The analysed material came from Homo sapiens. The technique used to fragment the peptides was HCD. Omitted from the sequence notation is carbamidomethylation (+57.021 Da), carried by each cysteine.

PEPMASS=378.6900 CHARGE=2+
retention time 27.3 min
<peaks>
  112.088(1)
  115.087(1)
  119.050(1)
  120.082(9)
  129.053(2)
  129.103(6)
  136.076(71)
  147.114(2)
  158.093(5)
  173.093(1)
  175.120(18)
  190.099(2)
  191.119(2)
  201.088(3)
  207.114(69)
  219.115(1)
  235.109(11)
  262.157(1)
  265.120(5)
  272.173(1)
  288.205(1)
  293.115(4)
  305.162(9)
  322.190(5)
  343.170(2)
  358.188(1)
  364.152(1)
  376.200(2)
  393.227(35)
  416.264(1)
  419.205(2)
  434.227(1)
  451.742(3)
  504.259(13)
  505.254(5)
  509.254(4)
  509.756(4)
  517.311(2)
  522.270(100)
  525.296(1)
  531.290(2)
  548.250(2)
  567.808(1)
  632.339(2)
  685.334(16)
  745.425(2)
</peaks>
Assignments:
mz,ion
175.120,y_1
322.190,y_2
393.227,y_3
522.270,y_4
685.334,y_5
343.170,y_5(2+)
235.109,b_2
364.152,b_3
158.093,y_1-NH3
305.162,y_2-NH3
376.200,y_3-NH3
504.259,y_4-H2O
207.114,a_2
173.093,EA-CO internal
191.119,AF-CO internal
201.088,EA internal
219.115,AF internal
265.120,YE-CO internal
293.115,YE internal
112.088,immonium R-NH3
120.082,immonium F
136.076,immonium Y
Suggested sequence: AYEAFR, probability 0.98
PTMs: none; Molecular formula: C35H49N9O10; Share of listed intensity explained: 88%; Backbone bonds with an ion: 5 of 5; Order not fixed by the main ion series: none